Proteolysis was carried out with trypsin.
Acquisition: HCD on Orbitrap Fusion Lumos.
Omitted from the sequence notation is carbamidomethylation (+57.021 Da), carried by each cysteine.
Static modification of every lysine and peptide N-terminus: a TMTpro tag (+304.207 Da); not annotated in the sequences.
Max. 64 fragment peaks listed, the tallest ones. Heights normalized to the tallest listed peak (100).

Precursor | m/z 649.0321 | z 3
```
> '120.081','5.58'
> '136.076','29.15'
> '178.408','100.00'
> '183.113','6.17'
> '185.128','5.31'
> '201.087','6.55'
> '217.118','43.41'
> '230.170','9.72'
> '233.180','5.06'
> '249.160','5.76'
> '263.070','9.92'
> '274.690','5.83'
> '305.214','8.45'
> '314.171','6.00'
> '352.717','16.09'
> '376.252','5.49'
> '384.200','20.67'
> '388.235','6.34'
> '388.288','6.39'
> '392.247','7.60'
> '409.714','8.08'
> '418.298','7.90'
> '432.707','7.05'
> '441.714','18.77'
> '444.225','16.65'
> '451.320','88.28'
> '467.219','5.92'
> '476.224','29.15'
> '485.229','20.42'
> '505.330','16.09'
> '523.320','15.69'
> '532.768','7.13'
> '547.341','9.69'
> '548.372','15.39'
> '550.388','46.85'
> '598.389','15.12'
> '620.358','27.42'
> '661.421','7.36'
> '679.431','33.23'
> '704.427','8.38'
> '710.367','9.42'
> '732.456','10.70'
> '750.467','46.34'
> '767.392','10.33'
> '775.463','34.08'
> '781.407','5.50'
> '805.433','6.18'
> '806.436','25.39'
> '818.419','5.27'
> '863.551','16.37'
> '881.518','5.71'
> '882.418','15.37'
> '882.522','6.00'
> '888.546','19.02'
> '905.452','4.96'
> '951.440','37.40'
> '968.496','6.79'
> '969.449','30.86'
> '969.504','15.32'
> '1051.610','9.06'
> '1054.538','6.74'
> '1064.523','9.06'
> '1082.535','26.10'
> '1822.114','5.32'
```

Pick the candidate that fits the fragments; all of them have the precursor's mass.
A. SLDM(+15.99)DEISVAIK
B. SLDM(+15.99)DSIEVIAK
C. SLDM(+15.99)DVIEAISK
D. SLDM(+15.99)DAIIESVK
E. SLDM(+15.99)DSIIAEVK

E, namely SLDM(+15.99)DSIIAEVK.

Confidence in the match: secure, 99%
Peaks accounted for: 305.214: tag ion | 314.171: int. IAE | 392.247: b1 | 451.320: y1 | 505.330: b2 | 550.388: y2 | 620.358: b3 | 661.421: y3-H2O | 679.431: y3 | 732.456: y4-H2O | 750.467: y4 | 767.392: b4 | 818.419: b5-CH4SO | 863.551: y5 | 882.418: b5 | 905.452: b6-CH4SO | 951.440: b6-H2O | 969.449: b6 | 1054.538: a7 | 1064.523: b7-H2O | 1082.535: b7